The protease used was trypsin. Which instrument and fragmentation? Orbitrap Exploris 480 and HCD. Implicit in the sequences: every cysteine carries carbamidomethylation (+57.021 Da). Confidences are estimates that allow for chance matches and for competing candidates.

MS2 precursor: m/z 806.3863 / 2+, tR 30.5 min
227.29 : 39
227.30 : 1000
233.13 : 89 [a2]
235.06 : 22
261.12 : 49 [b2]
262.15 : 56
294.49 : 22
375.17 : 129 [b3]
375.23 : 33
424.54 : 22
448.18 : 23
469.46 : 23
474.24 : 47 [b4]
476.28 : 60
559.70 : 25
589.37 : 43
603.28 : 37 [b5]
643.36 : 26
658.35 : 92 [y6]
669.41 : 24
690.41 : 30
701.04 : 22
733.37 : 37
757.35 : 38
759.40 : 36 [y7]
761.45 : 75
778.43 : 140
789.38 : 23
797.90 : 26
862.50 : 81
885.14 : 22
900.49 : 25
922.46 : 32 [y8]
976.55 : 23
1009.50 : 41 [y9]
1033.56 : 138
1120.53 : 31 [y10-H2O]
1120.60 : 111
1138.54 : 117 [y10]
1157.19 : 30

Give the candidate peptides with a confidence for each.
PYNVESYTPQTQGK 99%

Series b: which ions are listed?
b2, b3, b4 and b5.

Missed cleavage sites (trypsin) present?
None present.

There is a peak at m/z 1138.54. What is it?
m/z 1138.54 is identified as y10, representing the last 10 residues (ESYTPQTQGK), charge 1+.

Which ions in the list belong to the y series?
y6, y7, y8, y9 and y10.